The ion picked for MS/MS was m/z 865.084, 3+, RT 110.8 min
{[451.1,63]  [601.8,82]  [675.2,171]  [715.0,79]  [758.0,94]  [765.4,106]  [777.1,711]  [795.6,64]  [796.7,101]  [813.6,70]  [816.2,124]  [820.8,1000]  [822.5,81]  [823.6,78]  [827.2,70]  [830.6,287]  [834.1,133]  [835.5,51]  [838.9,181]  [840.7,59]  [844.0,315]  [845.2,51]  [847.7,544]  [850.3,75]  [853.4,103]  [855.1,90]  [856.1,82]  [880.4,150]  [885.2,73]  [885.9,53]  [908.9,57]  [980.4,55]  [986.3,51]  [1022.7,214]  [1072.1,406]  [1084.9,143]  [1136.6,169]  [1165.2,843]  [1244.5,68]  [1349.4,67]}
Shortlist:
#1 (+229.16)-IC(+57.02)DPGLTSFEPEALGNLVEGMD: 0.90
Monoisotopic mass: 2592.2290 Da; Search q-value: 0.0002; Neutral mass: 2592.230 Da; Termini: one end was not made by the enzyme; Order not fixed by the main ion series: I1-L6, S8-E10, P11-L14, N16-L17, M21-D22
Peak assignments:
1165.2 b20²⁺
777.1 y7
1072.1 b18²⁺
1022.7 b17²⁺
675.2 b10²⁺
1136.6 b19²⁺
880.4 b14²⁺
834.1 y8
816.2 y8-H2O
885.2 b6
1244.5 y12
1349.4 b10
451.1 y4
908.9 b15²⁺
986.3 b7

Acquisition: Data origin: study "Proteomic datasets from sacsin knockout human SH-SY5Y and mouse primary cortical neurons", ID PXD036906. Organism: Mus musculus. Digest: trypsin. Note that fragmentation was by CID. Fragment m/z values are accurate only to about 0.5.